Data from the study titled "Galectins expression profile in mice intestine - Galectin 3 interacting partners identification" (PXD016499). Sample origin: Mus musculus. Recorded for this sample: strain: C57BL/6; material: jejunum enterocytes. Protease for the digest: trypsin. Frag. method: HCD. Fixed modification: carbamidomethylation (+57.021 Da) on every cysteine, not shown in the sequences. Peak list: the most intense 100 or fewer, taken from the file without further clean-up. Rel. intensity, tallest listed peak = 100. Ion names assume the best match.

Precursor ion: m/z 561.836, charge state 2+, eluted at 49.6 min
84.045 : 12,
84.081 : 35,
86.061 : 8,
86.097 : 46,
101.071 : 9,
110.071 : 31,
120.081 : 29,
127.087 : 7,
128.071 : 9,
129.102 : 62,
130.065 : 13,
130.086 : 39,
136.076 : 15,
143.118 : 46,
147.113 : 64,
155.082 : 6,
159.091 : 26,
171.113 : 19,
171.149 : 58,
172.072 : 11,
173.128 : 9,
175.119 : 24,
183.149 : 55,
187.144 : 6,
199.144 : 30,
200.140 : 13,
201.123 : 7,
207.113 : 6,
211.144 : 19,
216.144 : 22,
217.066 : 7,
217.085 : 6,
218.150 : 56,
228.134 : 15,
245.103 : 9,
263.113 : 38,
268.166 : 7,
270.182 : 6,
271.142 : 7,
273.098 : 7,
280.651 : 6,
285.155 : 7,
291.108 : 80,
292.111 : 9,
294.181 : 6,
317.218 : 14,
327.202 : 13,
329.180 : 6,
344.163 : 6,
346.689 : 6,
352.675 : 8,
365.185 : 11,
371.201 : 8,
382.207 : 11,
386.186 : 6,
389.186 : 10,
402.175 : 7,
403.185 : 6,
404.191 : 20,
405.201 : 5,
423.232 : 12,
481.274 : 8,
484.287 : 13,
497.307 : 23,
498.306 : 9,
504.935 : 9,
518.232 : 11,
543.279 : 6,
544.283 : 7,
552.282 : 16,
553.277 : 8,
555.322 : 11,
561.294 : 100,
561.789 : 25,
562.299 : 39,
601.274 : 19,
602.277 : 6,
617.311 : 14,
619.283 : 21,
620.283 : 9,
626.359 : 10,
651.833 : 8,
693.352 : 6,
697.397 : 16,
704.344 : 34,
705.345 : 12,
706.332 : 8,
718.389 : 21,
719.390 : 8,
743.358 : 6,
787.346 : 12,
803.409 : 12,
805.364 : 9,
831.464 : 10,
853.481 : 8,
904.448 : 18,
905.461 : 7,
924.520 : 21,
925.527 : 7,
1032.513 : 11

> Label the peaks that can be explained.
immonium K-17 = 84.081; immonium L/I = 86.097; immonium H = 110.071; y(1)-18 = 129.102; y(1)-17 = 130.086; y(1) = 147.113; a(2) = 171.149; b(2) = 199.144; VAG internal = 228.134; b(3) = 270.182; b(4) = 327.202; GVAT internal = 329.180; b(6) = 497.307; b(6) iso1 = 498.306; y(6) = 626.359; y(7) = 697.397; y(9) = 853.481; y(10) = 924.520; y(10) iso1 = 925.527

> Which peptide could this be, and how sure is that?
VVAGVATALGHK [98%]

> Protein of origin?
Beta-globin (Hbbt1, A8DUP7), residues 134 to 145.